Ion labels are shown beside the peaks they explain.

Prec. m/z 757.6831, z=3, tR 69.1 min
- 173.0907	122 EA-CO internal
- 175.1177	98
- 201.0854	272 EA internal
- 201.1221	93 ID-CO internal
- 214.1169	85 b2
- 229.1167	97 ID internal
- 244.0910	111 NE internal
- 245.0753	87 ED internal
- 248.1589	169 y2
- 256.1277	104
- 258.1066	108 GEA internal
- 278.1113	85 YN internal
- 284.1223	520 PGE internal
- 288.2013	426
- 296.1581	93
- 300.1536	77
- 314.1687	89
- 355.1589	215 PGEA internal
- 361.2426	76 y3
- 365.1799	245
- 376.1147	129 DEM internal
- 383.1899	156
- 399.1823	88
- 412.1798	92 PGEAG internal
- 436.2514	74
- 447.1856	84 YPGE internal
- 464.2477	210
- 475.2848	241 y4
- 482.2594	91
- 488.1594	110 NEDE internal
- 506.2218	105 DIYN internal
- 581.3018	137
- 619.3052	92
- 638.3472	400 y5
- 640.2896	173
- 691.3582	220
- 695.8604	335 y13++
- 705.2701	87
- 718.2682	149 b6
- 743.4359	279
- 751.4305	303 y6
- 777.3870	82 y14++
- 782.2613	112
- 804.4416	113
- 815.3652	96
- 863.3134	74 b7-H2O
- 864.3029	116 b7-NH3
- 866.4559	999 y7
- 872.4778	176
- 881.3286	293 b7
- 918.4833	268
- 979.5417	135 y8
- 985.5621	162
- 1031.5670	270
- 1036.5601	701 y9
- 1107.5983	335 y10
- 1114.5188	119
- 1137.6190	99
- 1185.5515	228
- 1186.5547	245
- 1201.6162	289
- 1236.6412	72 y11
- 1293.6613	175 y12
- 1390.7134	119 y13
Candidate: VNEDEMYPGEAGIDIYNLTK (0.99)
Precursor error: -6.1 ppm | Bond coverage: 14 of 19 | Precursor neutral mass: 2270.027 Da | Order not shown by the fragments: V1-N2, E3-M6, T19-K20

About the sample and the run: Digestion: trypsin. Peptides were fragmented with HCD and the spectra were recorded on Orbitrap Fusion Lumos.